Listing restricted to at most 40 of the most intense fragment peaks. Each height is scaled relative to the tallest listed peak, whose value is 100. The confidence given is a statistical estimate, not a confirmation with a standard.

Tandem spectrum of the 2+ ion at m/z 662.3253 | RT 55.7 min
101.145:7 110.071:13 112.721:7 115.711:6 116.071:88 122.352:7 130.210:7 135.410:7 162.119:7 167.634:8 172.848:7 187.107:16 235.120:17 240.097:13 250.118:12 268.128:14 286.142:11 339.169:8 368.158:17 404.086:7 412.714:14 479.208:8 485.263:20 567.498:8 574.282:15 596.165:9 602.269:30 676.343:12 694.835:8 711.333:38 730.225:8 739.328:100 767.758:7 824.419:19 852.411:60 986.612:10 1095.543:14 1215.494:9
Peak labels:
116.071 y1 +P
187.107 y2 +A
240.097 b2 +[Gln->pyro-Glu]-QQ
368.158 b3 +Q
602.269 b5 +PH
739.328 b6 +H
852.411 b7 +I
711.333 a6
824.419 a7
235.120 internal PH
268.128 internal PTS-H2O
286.142 internal PTS
485.263 internal PHHI
110.071 imm. H
Proposed peptide: [Gln->pyro-Glu]-QQQPHHIPTSAP [0.99]
Modified residues: cyclisation to pyroglutamate on the N-terminus; Elemental formula: C58H86N18O18; Monoisotopic mass: 1322.6367 Da; Precursor error: -0.5 ppm; Matched intensity: 68%; Cleavages seen: 7 of 11; Organism: Homo sapiens; Neutral mass: 1322.636 Da; Order not shown by the fragments: Q1-Q2, P4-H5, P8-S10

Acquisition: This sample is of Homo sapiens origin. The study profiles HLA class I and class II (HLA-DR) ligandomes of primary acute myeloid leukemia tumor samples and two AML cell lines to look for endogenous neoantigens from recurrent shared mutations such as NPM1. Thirteen patient PBMC samples were each measured three times with complementary acquisition methods on an Orbitrap Elite, and the cell lines were measured on a Fusion Lumos. These are peptides measured without any protease digest. Precursors were fragmented using HCD.